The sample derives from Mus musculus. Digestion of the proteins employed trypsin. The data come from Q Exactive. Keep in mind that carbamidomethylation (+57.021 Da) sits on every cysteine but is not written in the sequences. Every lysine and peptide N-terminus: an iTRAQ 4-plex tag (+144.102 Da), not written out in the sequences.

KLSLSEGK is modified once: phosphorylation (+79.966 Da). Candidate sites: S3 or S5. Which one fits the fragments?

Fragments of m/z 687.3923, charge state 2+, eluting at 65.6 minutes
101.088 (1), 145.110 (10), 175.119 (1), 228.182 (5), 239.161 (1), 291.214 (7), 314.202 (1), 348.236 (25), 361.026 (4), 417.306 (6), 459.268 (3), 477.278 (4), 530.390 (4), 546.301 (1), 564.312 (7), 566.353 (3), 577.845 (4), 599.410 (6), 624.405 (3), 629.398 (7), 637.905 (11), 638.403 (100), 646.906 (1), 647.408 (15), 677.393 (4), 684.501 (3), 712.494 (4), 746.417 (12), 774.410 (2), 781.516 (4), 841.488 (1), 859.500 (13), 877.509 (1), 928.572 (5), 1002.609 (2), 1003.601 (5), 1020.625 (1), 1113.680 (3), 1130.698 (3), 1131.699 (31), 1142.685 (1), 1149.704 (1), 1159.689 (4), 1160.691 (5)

The modification is located at S3, i.e. KLS[Phospho]LSEGK. Checked against y4 at 564.312 and y5 at 677.393: S3 fits, no fit for S5.

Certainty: confident, 99%
Explained peaks:
  145.110 tag ion
  291.214 y1
  348.236 y2
  417.306 b1
  459.268 y3-H2O
  477.278 y3
  530.390 b2
  546.301 y4-H2O
  564.312 y4
  599.410 b3-H3PO4
  638.403 precursor-H3PO4(2+)
  677.393 y5
  712.494 b4-H3PO4
  746.417 y6-H3PO4
  859.500 y7-H3PO4
  928.572 b6-H3PO4